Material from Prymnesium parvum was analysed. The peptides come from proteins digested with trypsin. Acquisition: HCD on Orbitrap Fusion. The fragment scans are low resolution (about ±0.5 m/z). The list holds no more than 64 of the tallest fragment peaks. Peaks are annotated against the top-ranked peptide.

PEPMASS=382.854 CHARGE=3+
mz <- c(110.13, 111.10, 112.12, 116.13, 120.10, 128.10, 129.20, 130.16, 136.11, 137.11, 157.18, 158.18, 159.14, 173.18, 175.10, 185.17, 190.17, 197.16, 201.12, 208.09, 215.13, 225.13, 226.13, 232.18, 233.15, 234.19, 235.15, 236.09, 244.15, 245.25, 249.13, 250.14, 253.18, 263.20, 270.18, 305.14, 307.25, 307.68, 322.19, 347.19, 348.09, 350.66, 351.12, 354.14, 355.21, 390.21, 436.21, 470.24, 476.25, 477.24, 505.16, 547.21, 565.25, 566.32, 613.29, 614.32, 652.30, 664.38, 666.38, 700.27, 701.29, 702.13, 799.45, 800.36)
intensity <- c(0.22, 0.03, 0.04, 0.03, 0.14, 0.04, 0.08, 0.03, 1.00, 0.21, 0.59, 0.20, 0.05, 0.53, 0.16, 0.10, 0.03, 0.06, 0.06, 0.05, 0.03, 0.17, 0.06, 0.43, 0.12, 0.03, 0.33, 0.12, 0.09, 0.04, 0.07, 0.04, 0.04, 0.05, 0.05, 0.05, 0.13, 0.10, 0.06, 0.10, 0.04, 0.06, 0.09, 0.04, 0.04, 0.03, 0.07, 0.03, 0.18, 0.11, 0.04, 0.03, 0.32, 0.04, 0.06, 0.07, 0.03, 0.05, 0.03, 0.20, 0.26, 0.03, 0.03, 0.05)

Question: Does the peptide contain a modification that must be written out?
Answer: None.

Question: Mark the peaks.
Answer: 136.11 is imm Y, 157.18 is a2 or y1-H2O, 232.18 is y2, 110.13 is imm H, 700.27 is y6, 476.25 is y4, 175.10 is y1, 307.25 is y5²⁺, 347.19 is y3, 185.17 is b2, 351.12 is y6²⁺, 613.29 is y5, 800.36 is b7, 215.13 is y2-NH3, 799.45 is y7

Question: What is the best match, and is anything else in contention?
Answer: ALYVSHEDGR
Estimated probability: 0.99

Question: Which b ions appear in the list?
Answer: b2 and b7.